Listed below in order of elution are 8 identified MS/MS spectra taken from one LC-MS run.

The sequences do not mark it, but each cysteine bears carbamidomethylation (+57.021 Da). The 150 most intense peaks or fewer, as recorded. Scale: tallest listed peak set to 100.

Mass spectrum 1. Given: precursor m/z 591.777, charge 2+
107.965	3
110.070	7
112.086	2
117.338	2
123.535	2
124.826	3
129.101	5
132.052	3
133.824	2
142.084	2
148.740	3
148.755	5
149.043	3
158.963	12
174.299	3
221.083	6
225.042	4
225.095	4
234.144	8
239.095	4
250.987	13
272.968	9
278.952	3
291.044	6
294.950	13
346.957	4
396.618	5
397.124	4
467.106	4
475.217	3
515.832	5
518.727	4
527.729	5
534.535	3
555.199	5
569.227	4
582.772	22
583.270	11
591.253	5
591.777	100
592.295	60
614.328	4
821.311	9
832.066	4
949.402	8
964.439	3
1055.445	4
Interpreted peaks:
y2 +SK 234.144
y5 +HDK 614.328
b5 569.227
b7 +HD 821.311
b8 +K 949.402
b8++ 475.217
b9++ +S 518.727
y1-H2O 129.101
p-H2O++ 582.772
p++ 591.777
immonium H 110.070
immonium R-NH3 112.086
p-H2O++ isotope 583.270
Sequences that fit:
1. [-17.0265]-QEGRDHDKSK (confidence 90%)
Modified residues: cyclisation to pyroglutamate on the N-terminus | Calculated monoisotopic mass: 1181.5425 Da | Explained intensity: 47% | Measured neutral mass: 1181.539 Da

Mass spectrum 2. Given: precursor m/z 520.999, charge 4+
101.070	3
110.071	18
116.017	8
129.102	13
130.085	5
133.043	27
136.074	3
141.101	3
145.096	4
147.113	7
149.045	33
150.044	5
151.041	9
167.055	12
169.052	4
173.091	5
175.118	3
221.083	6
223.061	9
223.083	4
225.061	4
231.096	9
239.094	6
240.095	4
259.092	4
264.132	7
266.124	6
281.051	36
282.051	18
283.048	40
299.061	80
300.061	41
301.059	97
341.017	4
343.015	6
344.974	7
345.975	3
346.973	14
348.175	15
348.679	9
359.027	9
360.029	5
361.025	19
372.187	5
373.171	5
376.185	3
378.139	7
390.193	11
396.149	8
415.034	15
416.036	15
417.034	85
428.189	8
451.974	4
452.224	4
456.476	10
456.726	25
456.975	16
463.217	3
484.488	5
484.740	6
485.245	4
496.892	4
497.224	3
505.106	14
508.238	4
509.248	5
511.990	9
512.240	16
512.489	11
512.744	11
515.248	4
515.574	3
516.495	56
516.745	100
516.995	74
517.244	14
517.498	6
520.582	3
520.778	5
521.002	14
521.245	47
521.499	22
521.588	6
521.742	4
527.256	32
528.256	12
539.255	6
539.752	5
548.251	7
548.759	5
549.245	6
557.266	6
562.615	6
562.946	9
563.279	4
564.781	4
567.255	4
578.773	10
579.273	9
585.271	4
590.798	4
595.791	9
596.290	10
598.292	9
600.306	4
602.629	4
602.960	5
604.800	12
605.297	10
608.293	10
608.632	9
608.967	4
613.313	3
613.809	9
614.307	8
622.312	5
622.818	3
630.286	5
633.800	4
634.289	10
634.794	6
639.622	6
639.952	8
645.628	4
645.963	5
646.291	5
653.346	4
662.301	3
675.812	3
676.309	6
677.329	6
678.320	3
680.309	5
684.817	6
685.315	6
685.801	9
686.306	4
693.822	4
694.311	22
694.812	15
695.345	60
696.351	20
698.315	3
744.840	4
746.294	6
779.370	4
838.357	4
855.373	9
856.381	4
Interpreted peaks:
y1 +K 147.113
y3 +QD 390.193
y4 +H 527.256
y4++ 264.132
y5 +A 598.292
y6 +P 695.345
y6++ 348.175
y7 +C 855.373
y7++ 428.189
y8++ +L 484.740
y10++ +TS 578.773
y15+++ 562.615
y16+++ +H 608.293
y16++++ 456.476
b2 +EE 259.092
b3 +H 396.149
b6 +SSK 698.315
b8++ +VQ 463.217
b10++ +TS 557.266
b11++ +L 613.809
b12++ +C 693.822
b17+++ 645.628
y1-H2O 129.102
y1-NH3 130.085
y3-H2O 372.187
y3-NH3 373.171
y4-H2O 509.248
y6-H2O 677.329
y6-NH3 678.320
y7-NH3 838.357
y11-H2O++ 633.800
y11-NH3++ 634.289
b3-H2O 378.139
b6-H2O 680.309
b7-H2O 779.370
b10-H2O++ 548.251
b11-H2O++ 604.800
b12-H2O++ 684.817
b12-NH3++ 685.315
a2 231.096
p-H2O++++ 516.495
p-NH3++++ 516.745
immonium Q 101.070
immonium H 110.071
immonium C(cam) 133.043
y6++ isotope 348.679
y8++ isotope 485.245
p-NH3++++ isotope 516.995
p-NH3++++ 2nd isotope 517.244
p-NH3++++ 3rd isotope 517.498
y4 isotope 528.256
y15+++ isotope 562.946
y15+++ 2nd isotope 563.279
y10++ isotope 579.273
b11-H2O++ isotope 605.297
y16+++ isotope 608.632
y16+++ 2nd isotope 608.967
b11++ isotope 614.307
y11-NH3++ isotope 634.794
b17+++ isotope 645.963
b17+++ 2nd isotope 646.291
y6 isotope 696.351
y7 isotope 856.381
Sequences that fit:
1. EEHSSKVQTSLCPAHQDK (confidence 99%)
Modified residues: only the fixed ones | Calculated monoisotopic mass: 2079.9644 Da | Explained intensity: 43% | Source protein: Semenogelin-1 (SEMG1, P04279) | Measured neutral mass: 2079.967 Da

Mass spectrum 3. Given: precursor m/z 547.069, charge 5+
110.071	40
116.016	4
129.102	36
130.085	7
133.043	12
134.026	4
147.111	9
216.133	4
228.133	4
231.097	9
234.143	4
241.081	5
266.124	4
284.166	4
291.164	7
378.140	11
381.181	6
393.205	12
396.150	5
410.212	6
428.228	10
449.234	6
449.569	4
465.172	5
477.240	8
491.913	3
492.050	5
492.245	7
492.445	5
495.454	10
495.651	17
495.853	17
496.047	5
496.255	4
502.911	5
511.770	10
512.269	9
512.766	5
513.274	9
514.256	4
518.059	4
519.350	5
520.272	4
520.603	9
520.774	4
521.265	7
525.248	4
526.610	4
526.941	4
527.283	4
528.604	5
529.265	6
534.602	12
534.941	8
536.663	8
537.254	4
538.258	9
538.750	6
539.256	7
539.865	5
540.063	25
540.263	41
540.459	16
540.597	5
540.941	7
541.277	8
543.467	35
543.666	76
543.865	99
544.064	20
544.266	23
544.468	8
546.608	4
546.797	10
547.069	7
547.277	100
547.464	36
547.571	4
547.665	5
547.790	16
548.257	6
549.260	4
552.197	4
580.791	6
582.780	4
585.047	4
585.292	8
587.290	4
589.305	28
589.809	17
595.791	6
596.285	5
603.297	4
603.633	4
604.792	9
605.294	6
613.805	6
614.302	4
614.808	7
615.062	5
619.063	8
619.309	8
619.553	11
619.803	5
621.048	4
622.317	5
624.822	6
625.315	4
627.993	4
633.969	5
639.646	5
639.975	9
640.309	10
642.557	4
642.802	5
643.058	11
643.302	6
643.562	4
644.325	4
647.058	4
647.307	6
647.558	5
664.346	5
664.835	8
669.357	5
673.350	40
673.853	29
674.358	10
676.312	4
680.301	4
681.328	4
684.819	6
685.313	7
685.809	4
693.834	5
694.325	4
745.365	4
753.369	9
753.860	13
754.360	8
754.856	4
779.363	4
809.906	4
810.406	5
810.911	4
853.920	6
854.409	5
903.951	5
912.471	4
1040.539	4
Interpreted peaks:
y1 +K 147.111
y2 +S 234.143
y3 +G 291.164
y4 +H 428.228
y6 +LQ 669.357
y9 +QDK 1040.539
y9++ 520.774
y10++ +H 589.305
y10+++ 393.205
y11++ +A 624.822
y12++ +P 673.350
y12+++ 449.234
y13++ +C 753.369
y14++ +L 809.906
y16++ +TS 903.951
y22^5 495.454
b3 +EEH 396.150
b11++ 613.805
y1-H2O 129.102
y1-NH3 130.085
y2-H2O 216.133
y4-H2O 410.212
y9-H2O++ 511.770
y10-NH3++ 580.791
y12-H2O++ 664.346
y12-NH3++ 664.835
b2-H2O 241.081
b3-H2O 378.140
b4-H2O 465.172
b5-H2O 552.197
b6-H2O 680.301
b7-H2O 779.363
b11-H2O++ 604.792
b12-H2O++ 684.819
a2 231.097
p-H2O^5 543.467
p-NH3^5 543.666
p^5 547.069
immonium H 110.071
immonium C(cam) 133.043
y12+++ isotope 449.569
y22^5 isotope 495.651
y22^5 2nd isotope 495.853
y9-H2O++ isotope 512.269
y9-H2O++ 2nd isotope 512.766
p-NH3^5 isotope 543.865
p-NH3^5 2nd isotope 544.064
p-NH3^5 3rd isotope 544.266
y10++ isotope 589.809
b11-H2O++ isotope 605.294
b11++ isotope 614.302
y12++ isotope 673.853
y12++ 2nd isotope 674.358
y14++ isotope 810.406
y14++ 2nd isotope 810.911
Sequences that fit:
1. EEHSSKVQTSLCPAHQDKLQHGSK (confidence 99%)
Modified residues: only the fixed ones | Calculated monoisotopic mass: 2730.3144 Da | Explained intensity: 50% | Source protein: Semenogelin-1 (SEMG1, P04279) | Measured neutral mass: 2730.309 Da

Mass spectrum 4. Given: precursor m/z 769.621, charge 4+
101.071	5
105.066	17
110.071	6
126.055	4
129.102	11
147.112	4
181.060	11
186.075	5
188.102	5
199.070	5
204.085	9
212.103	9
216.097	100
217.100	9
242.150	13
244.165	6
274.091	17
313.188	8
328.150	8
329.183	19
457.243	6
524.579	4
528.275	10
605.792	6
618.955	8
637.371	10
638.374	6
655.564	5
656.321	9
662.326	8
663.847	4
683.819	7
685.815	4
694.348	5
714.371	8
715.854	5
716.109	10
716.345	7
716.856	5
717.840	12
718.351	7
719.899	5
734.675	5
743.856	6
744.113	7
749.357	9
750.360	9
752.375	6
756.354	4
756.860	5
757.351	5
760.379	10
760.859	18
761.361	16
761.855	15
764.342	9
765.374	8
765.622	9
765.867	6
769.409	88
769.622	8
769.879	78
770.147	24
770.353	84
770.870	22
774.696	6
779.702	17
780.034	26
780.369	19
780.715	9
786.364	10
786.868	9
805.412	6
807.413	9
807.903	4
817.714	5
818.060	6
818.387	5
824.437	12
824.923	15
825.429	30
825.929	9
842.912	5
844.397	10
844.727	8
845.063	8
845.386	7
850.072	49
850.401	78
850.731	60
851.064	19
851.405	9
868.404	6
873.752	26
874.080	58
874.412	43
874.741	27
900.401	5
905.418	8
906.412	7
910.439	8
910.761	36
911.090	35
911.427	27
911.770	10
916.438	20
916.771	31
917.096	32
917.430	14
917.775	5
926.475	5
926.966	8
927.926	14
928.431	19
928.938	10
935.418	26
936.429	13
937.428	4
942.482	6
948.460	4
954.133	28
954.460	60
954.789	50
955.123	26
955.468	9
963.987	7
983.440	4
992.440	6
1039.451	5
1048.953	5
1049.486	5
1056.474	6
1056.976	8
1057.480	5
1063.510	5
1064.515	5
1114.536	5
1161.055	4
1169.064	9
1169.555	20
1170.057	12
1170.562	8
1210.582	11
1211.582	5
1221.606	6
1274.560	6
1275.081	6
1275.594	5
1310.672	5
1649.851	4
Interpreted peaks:
y6 662.326
y7 +S 749.357
y9 +GE 935.418
y10 +K 1063.510
y14++ 717.840
y15++ +H 786.364
y15+++ 524.579
y17++ +PW 927.926
y17+++ 618.955
y18++ +E 992.440
y19++ +Q 1056.474
y21++ +PK 1169.064
y21+++ 779.702
y22+++ +N 817.714
y23+++ +P 850.072
y24+++ +A 873.752
y25+++ +Q 916.438
y26+++ +I 954.133
y26++++ 715.854
b2 +SQ 216.097
b3 +I 329.183
b4 +Q 457.243
b5 +A 528.275
b11 1221.606
b19+++ 714.371
y18-H2O++ 983.440
b2-NH3 199.070
a2 188.102
p-NH3++++ 765.374
p++++ 769.622
IQA internal 313.188
immonium Q 101.071
immonium H 110.071
b2 isotope 217.100
y26++++ isotope 716.109
y7 isotope 750.360
p-NH3++++ isotope 765.622
p-NH3++++ 2nd isotope 765.867
y21+++ isotope 780.034
y21+++ 2nd isotope 780.369
y15++ isotope 786.868
y23+++ isotope 850.401
y23+++ 2nd isotope 850.731
y23+++ 3rd isotope 851.064
y24+++ isotope 874.080
y24+++ 2nd isotope 874.412
y24+++ 3rd isotope 874.741
y25+++ isotope 916.771
y17++ isotope 928.431
y17++ 2nd isotope 928.938
y9 isotope 936.429
y9 2nd isotope 937.428
y26+++ isotope 954.460
y26+++ 2nd isotope 954.789
y26+++ 3rd isotope 955.123
y19++ isotope 1056.976
y19++ 2nd isotope 1057.480
y10 isotope 1064.515
Sequences that fit:
1. SQIQAPNPKQEPWHGENAKGESGQSTNR (confidence 99%)
Modified residues: none | Calculated monoisotopic mass: 3074.4554 Da | Explained intensity: 50% | Source protein: Semenogelin-1 (SEMG1, P04279) | Measured neutral mass: 3074.455 Da

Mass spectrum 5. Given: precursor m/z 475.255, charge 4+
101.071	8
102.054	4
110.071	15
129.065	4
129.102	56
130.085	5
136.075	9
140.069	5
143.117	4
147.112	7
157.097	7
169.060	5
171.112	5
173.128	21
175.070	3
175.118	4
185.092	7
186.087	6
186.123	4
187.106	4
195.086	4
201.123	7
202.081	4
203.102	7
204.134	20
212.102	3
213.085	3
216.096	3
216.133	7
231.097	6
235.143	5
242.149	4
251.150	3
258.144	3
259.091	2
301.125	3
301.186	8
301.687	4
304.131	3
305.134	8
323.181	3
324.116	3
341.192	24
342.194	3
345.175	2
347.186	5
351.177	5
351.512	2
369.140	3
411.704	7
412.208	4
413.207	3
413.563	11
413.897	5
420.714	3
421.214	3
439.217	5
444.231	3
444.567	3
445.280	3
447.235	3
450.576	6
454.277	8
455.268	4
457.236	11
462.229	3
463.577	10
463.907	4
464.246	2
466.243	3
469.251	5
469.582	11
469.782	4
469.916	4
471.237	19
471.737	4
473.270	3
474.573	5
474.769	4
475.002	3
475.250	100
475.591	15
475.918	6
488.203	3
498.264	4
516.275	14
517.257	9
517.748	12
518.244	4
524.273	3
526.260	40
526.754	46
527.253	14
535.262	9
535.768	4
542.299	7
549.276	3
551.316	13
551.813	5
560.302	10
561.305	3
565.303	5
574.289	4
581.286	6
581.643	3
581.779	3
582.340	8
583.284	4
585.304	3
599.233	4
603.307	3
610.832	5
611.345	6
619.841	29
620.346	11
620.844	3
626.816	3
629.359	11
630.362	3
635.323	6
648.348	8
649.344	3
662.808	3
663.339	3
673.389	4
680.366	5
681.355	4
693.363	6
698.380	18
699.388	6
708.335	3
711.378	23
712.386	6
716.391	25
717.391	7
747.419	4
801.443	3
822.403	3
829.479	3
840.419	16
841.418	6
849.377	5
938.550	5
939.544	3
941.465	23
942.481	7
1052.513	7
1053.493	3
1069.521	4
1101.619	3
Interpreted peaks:
y1 +K 147.112
y2 +G 204.134
y3 +H 341.192
y4 +I 454.277
y5 +Q 582.340
y6 +E 711.378
y7 +E 840.419
y7++ 420.714
y8 +T 941.465
y8++ 471.237
y9 +Q 1069.521
y9++ 535.262
y11++ +SI 635.323
b2 +GV 157.097
b6 516.275
b7 +I 629.359
b8 +S 716.391
b9 +I 829.479
y1-NH3 130.085
y2-H2O 186.123
y2-NH3 187.106
y3-H2O 323.181
y5-NH3 565.303
y6-H2O 693.363
y6-H2O++ 347.186
y7-H2O 822.403
y7-H2O++ 411.704
y8-H2O++ 462.229
y9-H2O++ 526.260
y9-NH3++ 526.754
y11-NH3++ 626.816
b6-H2O 498.264
b7-H2O 611.345
b8-H2O 698.380
b12-H2O++ 585.304
a2 129.102
a3 216.133
p++++ 475.250
SI-CO internal 173.128
HG internal 195.086
SI internal 201.123
TE-CO internal 203.102
TE-H2O internal 213.085
TE internal 231.097
IQ internal 242.149
IH internal 251.150
GSI internal 258.144
EE internal 259.091
GSIS internal 345.175
immonium Q 101.071
immonium E 102.054
immonium H 110.071
y3 isotope 342.194
y7-H2O++ isotope 412.208
y7++ isotope 421.214
y8++ isotope 471.737
y9-NH3++ isotope 527.253
y9++ isotope 535.768
b7 isotope 630.362
b8-H2O isotope 699.388
y6 isotope 712.386
b8 isotope 717.391
y7 isotope 841.418
Sequences that fit:
1. GVSKGSISIQTEEQIHGK (confidence 99%)
Modified residues: none | Calculated monoisotopic mass: 1896.9905 Da | Explained intensity: 60% | Source protein: Semenogelin-2 (SEMG2, Q02383) | Measured neutral mass: 1896.991 Da

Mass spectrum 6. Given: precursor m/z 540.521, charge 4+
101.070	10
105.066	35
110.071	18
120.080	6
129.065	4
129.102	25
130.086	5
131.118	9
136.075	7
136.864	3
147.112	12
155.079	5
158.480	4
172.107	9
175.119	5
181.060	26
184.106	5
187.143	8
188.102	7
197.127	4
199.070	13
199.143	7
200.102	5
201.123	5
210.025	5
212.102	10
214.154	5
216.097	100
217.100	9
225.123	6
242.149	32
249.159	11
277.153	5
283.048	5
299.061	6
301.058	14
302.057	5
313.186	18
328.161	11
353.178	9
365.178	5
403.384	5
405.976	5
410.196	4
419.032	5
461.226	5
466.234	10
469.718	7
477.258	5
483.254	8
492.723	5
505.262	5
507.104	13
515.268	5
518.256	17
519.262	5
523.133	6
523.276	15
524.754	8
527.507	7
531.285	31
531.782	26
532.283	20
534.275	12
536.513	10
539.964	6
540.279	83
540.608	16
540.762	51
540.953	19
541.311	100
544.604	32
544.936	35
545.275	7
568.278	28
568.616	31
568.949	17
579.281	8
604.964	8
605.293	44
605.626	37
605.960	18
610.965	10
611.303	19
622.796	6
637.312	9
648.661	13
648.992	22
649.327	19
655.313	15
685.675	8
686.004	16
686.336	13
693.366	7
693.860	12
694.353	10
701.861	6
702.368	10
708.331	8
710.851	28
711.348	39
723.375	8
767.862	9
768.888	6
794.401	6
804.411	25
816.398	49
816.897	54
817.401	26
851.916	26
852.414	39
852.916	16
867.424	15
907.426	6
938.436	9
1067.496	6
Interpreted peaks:
y1 +K 147.112
y5 518.256
y6 +H 655.313
y6++ 328.161
y8 +PW 938.436
y9 +E 1067.496
y12++ +PKQ 710.851
y13++ +N 767.862
y14++ +P 816.398
y14+++ 544.604
y15++ +A 851.916
y15+++ 568.278
y16+++ +Q 610.965
y17+++ +I 648.661
b2 +SQ 216.097
y1-H2O 129.102
y1-NH3 130.086
y2-NH3 201.123
y16-NH3++ 907.426
b2-NH3 199.070
a2 188.102
IQA internal 313.186
PKQE internal 483.254
PNPKQE internal 694.353
immonium Q 101.070
immonium H 110.071
b2 isotope 217.100
y5 isotope 519.262
y14+++ isotope 544.936
y14+++ 2nd isotope 545.275
y15+++ isotope 568.616
y15+++ 2nd isotope 568.949
y16+++ isotope 611.303
y17+++ isotope 648.992
y17+++ 2nd isotope 649.327
y12++ isotope 711.348
y14++ isotope 816.897
y14++ 2nd isotope 817.401
y15++ isotope 852.414
y15++ 2nd isotope 852.916
Sequences that fit:
1. SQIQAPNPKQEPWHGENAK (confidence 99%)
Modified residues: none | Calculated monoisotopic mass: 2158.0556 Da | Explained intensity: 45% | Source protein: Semenogelin-1 (SEMG1, P04279) | Measured neutral mass: 2158.055 Da

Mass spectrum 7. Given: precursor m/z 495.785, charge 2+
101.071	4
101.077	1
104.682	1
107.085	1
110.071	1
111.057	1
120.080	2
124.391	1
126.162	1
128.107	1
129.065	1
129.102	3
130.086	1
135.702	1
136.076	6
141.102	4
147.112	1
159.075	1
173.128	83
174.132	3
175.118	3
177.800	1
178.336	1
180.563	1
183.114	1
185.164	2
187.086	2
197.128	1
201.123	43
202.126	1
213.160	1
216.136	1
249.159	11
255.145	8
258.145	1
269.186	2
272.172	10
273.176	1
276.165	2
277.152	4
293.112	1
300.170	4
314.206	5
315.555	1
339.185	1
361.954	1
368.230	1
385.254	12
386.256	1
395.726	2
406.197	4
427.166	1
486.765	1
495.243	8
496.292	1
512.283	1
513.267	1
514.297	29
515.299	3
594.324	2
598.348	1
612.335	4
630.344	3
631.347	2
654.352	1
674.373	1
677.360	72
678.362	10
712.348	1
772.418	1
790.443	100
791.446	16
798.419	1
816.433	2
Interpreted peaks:
y1 +R 175.118
y2 +P 272.172
y3 +I 385.254
y4 +E 514.297
y5 +Y 677.360
y5++ 339.185
y6 +I 790.443
y6++ 395.726
b2 +TV 201.123
b3 +I 314.206
y2-NH3 255.145
y3-NH3 368.230
b2-H2O 183.114
a2 173.128
VI-CO internal 185.164
VI internal 213.160
IY-CO internal 249.159
IY internal 277.152
YE internal 293.112
IYE internal 406.197
immonium Y 136.076
a2 isotope 174.132
b2 isotope 202.126
y2 isotope 273.176
y3 isotope 386.256
y4 isotope 515.299
y5 isotope 678.362
y6 isotope 791.446
Sequences that fit:
1. TVIYEIPR (confidence 99%)
Modified residues: none | Calculated monoisotopic mass: 989.5546 Da | Explained intensity: 86% | Source protein: Platelet-derived growth factor subunit A (PDGFA, P04085) | Measured neutral mass: 989.555 Da

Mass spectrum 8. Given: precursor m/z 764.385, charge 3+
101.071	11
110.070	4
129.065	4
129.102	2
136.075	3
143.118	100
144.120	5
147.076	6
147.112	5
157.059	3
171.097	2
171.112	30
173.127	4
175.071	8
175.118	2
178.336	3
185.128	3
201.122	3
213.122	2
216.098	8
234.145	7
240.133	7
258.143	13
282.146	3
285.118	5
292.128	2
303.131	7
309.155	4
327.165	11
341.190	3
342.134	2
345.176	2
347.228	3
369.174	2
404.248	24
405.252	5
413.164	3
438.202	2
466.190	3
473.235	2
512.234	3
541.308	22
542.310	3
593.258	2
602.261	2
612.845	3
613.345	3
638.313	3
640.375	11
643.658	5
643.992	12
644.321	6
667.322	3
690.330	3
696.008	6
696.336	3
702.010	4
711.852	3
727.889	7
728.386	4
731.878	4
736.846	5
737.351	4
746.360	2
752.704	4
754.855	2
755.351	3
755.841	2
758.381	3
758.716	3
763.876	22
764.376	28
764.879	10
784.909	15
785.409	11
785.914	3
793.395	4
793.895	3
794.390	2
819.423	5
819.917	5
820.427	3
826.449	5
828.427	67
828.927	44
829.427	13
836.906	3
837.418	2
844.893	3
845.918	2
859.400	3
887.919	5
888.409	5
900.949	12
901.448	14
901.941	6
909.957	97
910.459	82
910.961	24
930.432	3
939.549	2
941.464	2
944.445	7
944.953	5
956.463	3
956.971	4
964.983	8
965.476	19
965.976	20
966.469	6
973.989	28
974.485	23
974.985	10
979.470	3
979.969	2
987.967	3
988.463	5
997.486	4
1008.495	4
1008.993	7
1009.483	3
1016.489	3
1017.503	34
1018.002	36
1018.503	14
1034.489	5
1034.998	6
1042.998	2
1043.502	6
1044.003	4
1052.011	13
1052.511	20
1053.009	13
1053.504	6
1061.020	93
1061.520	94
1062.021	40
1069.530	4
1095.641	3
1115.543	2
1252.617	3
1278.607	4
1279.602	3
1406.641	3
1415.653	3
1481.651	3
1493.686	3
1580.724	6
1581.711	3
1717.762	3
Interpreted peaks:
y1 +K 147.112
y2 +S 234.145
y3 +L 347.228
y4 +G 404.248
y5 +H 541.308
y6 +V 640.375
y7 +W 826.449
y9 +RL 1095.641
y10++ +E 612.845
y12++ +TE 727.889
y13++ +N 784.909
y14++ +S 828.427
y15++ +Y 909.957
y16++ +Q 973.989
y17++ +S 1017.503
y18++ +S 1061.020
b2 +GI 171.112
b3 +S 258.143
b4 +S 345.176
b5 +Q 473.235
b16++ 944.445
y1-H2O 129.102
y14-H2O++ 819.423
y15-H2O++ 900.949
y15-NH3++ 901.448
y16-H2O++ 964.983
y16-NH3++ 965.476
y17-H2O++ 1008.495
y17-NH3++ 1008.993
y18-H2O++ 1052.011
y18-NH3++ 1052.511
b3-H2O 240.133
b4-H2O 327.165
a2 143.118
p-H2O+++ 758.381
SS-CO internal 147.076
SS-H2O internal 157.059
IS-CO internal 173.127
SS internal 175.071
IS internal 201.122
SQ internal 216.098
SSQ-H2O internal 285.118
QY internal 292.128
SSQ internal 303.131
SSQY internal 466.190
immonium Q 101.071
immonium H 110.070
immonium Y 136.075
a2 isotope 144.120
y4 isotope 405.252
y5 isotope 542.310
y10++ isotope 613.345
y12++ isotope 728.386
p-H2O+++ isotope 758.716
y13++ isotope 785.409
y13++ 2nd isotope 785.914
y14-H2O++ isotope 819.917
y14++ isotope 828.927
y14++ 2nd isotope 829.427
y15++ isotope 910.459
y15++ 2nd isotope 910.961
b16++ isotope 944.953
y16-NH3++ isotope 965.976
y16-NH3++ 2nd isotope 966.469
y16++ isotope 974.485
y16++ 2nd isotope 974.985
y17++ isotope 1018.002
y17++ 2nd isotope 1018.503
y18-NH3++ isotope 1053.009
y18-NH3++ 2nd isotope 1053.504
y18++ isotope 1061.520
y18++ 2nd isotope 1062.021
Sequences that fit:
1. GISSQYSNTEERLWVHGLSK (confidence 99%)
Modified residues: none | Calculated monoisotopic mass: 2290.1342 Da | Explained intensity: 79% | Source protein: Semenogelin-1 (SEMG1, P04279) | Measured neutral mass: 2290.133 Da

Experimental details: The sample is from Homo sapiens. The study assesses protamine isoforms and post-translational modifications in human sperm to find how they differ in infertile men with reduced sperm motility or low sperm count. Sperm from fertile normozoospermic men, infertile asthenozoospermic men and infertile oligoasthenoteratozoospermic men were analysed by top-down and bottom-up LC-MS. These bottom-up runs digest gel-isolated protamine bands with trypsin, chymotrypsin or elastase. Hypotonic sperm lysis, reduction/alkylation, HCl acid extraction and TCA precipitation of protamines; SDS-PAGE protamine 1/2 bands digested with trypsin, chymotrypsin or elastase; nanoLC C18 30 min gradient, Orbitrap Fusion Lumos data-dependent MS/MS. Sample details: material: sperm; extract: acid-extracted protamines, gel bands of protamine 1 and 2. Proteins were digested with trypsin. The mass spectrometer was Orbitrap Fusion Lumos.